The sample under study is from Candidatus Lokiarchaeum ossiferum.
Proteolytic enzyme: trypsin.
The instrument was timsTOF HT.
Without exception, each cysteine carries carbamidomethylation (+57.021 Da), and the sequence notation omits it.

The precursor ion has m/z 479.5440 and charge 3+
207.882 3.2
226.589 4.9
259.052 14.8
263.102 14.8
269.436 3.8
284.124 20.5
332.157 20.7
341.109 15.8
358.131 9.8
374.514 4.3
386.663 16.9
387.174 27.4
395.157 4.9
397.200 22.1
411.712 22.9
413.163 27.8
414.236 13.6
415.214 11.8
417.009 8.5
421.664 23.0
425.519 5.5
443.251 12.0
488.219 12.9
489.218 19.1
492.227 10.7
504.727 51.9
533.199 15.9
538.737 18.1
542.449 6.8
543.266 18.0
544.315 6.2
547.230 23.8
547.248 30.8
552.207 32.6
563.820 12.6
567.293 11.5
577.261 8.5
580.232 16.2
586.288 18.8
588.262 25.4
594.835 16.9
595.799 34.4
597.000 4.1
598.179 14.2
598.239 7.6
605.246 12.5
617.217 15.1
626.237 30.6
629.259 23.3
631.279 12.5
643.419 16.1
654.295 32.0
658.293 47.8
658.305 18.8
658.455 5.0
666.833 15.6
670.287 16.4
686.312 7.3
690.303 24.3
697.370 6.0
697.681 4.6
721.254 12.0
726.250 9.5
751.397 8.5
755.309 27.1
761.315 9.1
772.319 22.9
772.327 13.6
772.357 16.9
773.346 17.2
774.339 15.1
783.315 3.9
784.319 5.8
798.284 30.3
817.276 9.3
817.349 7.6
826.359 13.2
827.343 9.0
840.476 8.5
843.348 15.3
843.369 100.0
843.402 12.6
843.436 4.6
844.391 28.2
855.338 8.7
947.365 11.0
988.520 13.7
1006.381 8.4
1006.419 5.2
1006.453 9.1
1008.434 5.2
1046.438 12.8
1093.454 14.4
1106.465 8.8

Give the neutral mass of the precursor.
The value is 1435.610 Da, the product of (m/z − 1.00728) and 3.

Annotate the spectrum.
358.131	int NDQ
397.200	y3-H2O
413.163	b4-H2O
415.214	y3
538.737	y9-NH3++
543.266	y4
547.248	y9++
588.262	y10-NH3++
654.295	y11++
658.293	y5
755.309	y6-NH3
761.315	b7-H2O
772.327	y6
826.359	y7-NH3
843.369	y7
1006.453	y8
1093.454	y9

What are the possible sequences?
EDVSYANDQMHK (confidence 0.99)

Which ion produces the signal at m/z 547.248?
It is y9++ at m/z 547.248: the last 9 residues (SYANDQMHK), charge 2+.

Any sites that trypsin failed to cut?
No.

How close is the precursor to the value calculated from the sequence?
The mass error is +4.4 ppm, as the calculated m/z is 479.5419.

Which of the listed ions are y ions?
y3, y4, y5, y6, y7, y8, y9 and y11.